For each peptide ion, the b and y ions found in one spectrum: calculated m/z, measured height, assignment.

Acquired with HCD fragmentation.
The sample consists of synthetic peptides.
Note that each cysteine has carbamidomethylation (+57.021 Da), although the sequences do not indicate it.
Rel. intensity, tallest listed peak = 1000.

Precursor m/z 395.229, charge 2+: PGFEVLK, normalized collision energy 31
147.113[630] y1
155.081[340] b2
260.197[500] y2
302.150[280] b3
359.265[210] y3
431.193[730] b4
488.308[120] y4
530.261[330] b5
635.376[200] y5
692.398[1000] y6

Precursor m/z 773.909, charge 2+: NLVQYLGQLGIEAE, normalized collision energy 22
148.060[630] y1
219.098[1000] y2
228.134[410] b2
327.203[540] b3
348.140[510] y3
455.261[280] b4
461.224[80] y4
518.246[240] y5
618.325[650] b5
631.330[420] y6
731.409[680] b6
759.388[90] y7
788.430[80] b7
816.410[490] y8
916.489[250] b8
929.494[210] y9
1029.573[410] b9
1086.594[390] b10
1092.557[200] y10
1199.678[300] b11
1220.616[110] y11
1328.721[210] b12
1399.758[40] b13

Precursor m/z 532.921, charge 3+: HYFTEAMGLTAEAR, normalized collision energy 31
175.119[160] y1
246.156[230] y2
274.145[40] y5++
275.126[60] b4++
301.130[190] b2
330.687[20] y6++
375.199[170] y3
424.718[20] y8++
446.236[420] y4
448.198[70] b3
469.197[20] b8++
547.283[1000] y5
549.246[40] b4
660.367[160] y6
678.288[290] b5
717.389[670] y7
749.325[630] b6
848.429[90] y8
880.366[70] b7
937.387[320] b8
1050.471[30] b9

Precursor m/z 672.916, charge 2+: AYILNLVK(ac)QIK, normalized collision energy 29
147.113[180] y1
235.108[790] b2
260.197[60] y2
348.192[670] b3
388.255[60] y3
461.276[70] b4
499.324[60] y8++
558.361[290] y4
575.319[40] b5
657.429[460] y5
770.513[580] y6
884.556[1000] y7
997.640[640] y8
1110.724[220] y9

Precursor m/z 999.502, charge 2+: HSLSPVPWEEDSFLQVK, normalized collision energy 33
147.113[160] y1
225.098[1000] b2
246.181[220] y2
338.182[280] b3
374.240[130] y3
425.214[530] b4
487.324[150] y4
522.267[50] b5
621.336[710] b6
634.392[60] y5
682.810[30] b12++
689.338[270] y11++
721.424[190] y6
756.344[10] b13++
836.451[70] y7
904.468[40] b8
965.494[80] y8
1033.510[40] b9
1094.536[70] y9
1162.553[20] b10
1277.580[40] b11
1280.616[30] y10
1364.612[40] b12
1377.668[490] y11
1476.737[30] y12
1511.680[50] b13
1573.790[190] y13
1624.764[50] b14
1660.822[80] y14
1752.823[30] b15
1773.906[40] y15
1851.891[10] b16
1860.938[20] y16

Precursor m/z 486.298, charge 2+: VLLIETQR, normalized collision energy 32
175.119[50] y1
213.160[540] b2
303.178[20] y2
323.680[10] y5++
326.244[120] b3
380.222[10] y6++
404.225[140] y3
533.268[470] y4
646.352[610] y5
759.436[1000] y6
872.520[120] y7

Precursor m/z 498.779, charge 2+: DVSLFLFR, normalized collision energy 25
175.119[20] y1
215.103[340] b2
302.135[120] b3
322.187[60] y2
391.732[30] y6++
415.219[30] b4
435.271[130] y3
562.287[20] b5
582.340[450] y4
695.424[160] y5
782.456[1000] y6

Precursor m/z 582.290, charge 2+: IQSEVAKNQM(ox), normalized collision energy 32
166.053[320] y1
242.150[720] b2
294.112[70] y2
329.182[130] b3
408.155[160] y3
458.225[40] b4
536.250[400] y4
607.287[620] y5
706.355[350] y6
835.398[160] y7
922.430[1000] y8
1050.488[40] y9

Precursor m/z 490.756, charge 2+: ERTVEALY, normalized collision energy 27
182.081[680] y1
295.165[90] y2
343.677[60] b6++
400.219[20] b7++
486.267[20] b4
615.310[160] b5
686.347[850] b6
799.431[1000] b7

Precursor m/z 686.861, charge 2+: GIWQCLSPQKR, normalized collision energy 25
171.113[40] b2
175.119[140] y1
303.214[40] y2
357.192[80] b3
444.740[20] y7++
485.251[40] b4
508.769[180] y8++
528.325[290] y4
601.809[1000] y9++
615.357[330] y5
645.281[60] b5
658.351[60] y10++
728.441[210] y6
758.365[40] b6
845.397[90] b7
888.472[430] y7
1016.531[220] y8
1198.604[20] b10
1202.610[80] y9

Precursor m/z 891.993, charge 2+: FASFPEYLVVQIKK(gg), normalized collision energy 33
219.113[540] b2
261.156[260] y1
306.145[610] b3
389.251[570] y2
453.213[30] b4
502.335[290] y3
550.266[20] b5
630.393[320] y4
665.890[310] y10++
679.309[20] b6
729.462[590] y5
739.424[80] y11++
828.530[380] y6
941.614[300] y7
1104.678[250] y8
1233.720[140] y9
1330.773[1000] y10
1477.841[40] y11
1564.873[50] y12